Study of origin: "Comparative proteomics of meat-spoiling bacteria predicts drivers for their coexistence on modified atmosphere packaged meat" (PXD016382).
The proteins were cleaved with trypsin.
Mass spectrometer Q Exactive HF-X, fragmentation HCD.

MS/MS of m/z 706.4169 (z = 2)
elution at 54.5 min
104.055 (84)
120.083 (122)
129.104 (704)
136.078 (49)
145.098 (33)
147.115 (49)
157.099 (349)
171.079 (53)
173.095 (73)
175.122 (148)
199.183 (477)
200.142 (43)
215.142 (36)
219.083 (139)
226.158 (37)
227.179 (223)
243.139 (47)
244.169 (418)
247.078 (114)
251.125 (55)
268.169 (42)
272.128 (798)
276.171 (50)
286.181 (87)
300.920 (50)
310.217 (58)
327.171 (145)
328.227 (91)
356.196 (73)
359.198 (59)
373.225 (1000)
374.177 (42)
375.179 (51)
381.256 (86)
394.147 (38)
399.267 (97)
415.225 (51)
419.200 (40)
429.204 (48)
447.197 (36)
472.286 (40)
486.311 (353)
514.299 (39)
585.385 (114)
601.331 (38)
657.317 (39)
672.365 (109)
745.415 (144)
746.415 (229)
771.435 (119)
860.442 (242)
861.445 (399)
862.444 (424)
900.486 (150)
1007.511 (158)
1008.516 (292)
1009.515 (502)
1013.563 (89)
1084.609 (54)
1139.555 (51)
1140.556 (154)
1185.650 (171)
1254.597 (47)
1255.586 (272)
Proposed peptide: LITALEVAEIDPK - 0.99
Modified residues: none
Formula: C64H110N14O21
Precursor mass error: +15.7 ppm
Share of listed intensity explained: 32%
Bonds covered: 11 of 12
Source protein: Ribosomal RNA small subunit methyltransferase A (rsmA, A0A2R8A3H1)
Species: Carnobacterium divergens
Interpreted peaks:
104.055 (84) ?
120.083 (122) ?
129.104 (704) y1-H2O
136.078 (49) ?
145.098 (33) ?
147.115 (49) y1
157.099 (349) ?
171.079 (53) ?
173.095 (73) ?
175.122 (148) ?
199.183 (477) a2
200.142 (43) ?
215.142 (36) ?
219.083 (139) ?
226.158 (37) y2-H2O
227.179 (223) b2
243.139 (47) ?
244.169 (418) y2
247.078 (114) ?
251.125 (55) ?
268.169 (42) int(ITA-H2O)
272.128 (798) ?
276.171 (50) ?
286.181 (87) int(ITA)
300.920 (50) ?
310.217 (58) b3-H2O
327.171 (145) ?
328.227 (91) b3
356.196 (73) ?
359.198 (59) y3
373.225 (1000) ?
374.177 (42) ?
375.179 (51) ?
381.256 (86) b4-H2O
394.147 (38) ?
399.267 (97) b4
415.225 (51) int(TALE)
419.200 (40) ?
429.204 (48) int(EVAE)
447.197 (36) ?
472.286 (40) y4
486.311 (353) ?
514.299 (39) ?
585.385 (114) ?
601.331 (38) y5
657.317 (39) ?
672.365 (109) y6
745.415 (144) ?
746.415 (229) ?
771.435 (119) y7
860.442 (242) ?
861.445 (399) ?
862.444 (424) ?
900.486 (150) y8
1007.511 (158) ?
1008.516 (292) ?
1009.515 (502) ?
1013.563 (89) y9
1084.609 (54) y10
1139.555 (51) ?
1140.556 (154) ?
1185.650 (171) y11
1254.597 (47) ?
1255.586 (272) ?